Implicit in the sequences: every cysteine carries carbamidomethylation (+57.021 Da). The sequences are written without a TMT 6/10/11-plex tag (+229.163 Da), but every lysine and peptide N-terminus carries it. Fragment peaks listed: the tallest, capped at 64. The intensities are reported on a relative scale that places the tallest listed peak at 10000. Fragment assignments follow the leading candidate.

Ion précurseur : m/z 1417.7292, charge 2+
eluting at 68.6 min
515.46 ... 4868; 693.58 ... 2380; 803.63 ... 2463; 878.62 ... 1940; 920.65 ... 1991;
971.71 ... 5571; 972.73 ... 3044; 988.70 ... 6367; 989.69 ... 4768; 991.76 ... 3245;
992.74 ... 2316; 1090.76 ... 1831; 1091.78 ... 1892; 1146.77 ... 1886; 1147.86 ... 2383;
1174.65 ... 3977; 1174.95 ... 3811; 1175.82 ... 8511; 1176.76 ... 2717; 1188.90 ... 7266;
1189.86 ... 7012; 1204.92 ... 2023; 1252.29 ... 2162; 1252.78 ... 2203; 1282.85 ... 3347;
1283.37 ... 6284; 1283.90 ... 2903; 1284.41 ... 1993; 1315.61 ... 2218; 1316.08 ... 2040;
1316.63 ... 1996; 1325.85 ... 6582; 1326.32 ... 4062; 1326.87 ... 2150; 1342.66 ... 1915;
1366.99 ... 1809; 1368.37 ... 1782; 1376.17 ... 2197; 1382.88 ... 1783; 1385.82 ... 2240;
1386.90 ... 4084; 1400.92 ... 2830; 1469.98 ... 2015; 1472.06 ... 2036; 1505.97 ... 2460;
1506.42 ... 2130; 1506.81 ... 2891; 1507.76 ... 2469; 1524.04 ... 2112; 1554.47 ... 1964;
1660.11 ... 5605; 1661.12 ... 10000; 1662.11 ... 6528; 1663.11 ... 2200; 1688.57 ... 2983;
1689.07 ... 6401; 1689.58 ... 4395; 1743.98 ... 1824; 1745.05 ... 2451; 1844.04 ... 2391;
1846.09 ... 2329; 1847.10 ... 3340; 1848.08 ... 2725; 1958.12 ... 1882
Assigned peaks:
- 693.58: y3
- 920.65: y5
- 991.76: y6
- 1090.76: y7
- 1660.11: y12
- 1846.09: y13
- 515.46: b3
- 988.70: b7
- 1174.65: b8
- 1400.92: b10
- 1743.98: b13
- 1958.12: y14-NH3
- 971.71: b7-NH3
- 1382.88: b10-H2O
- 1146.77: a8
- 972.73: b7-NH3 M+1
- 989.69: b7 M+1
- 992.74: y6 M+1
- 1745.05: b13 M+1
Proposed peptide: IGN[Deamidated]WTGEWPETEIVANLWMK isolated at M+1, 60%; or IGN[Deamidated]WTGEWPETEIVAN[Deamidated]LWMK, 10%
Observed mass: 2833.444 Da (M+1 peak)

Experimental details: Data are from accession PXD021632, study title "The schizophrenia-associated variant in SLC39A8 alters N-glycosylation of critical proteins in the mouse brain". The sample derives from Mus musculus. Experimental condition: material: cerebral cortex; time: adult; extract: N-glycopeptides (HILIC and multi-lectin enrichment, PNGase F deglycosylated); fraction: 13. The sample was digested using trypsin. The instrument was Orbitrap Fusion Lumos, and the fragmentation method was CID. Expect fragment mass errors of up to 0.5 m/z.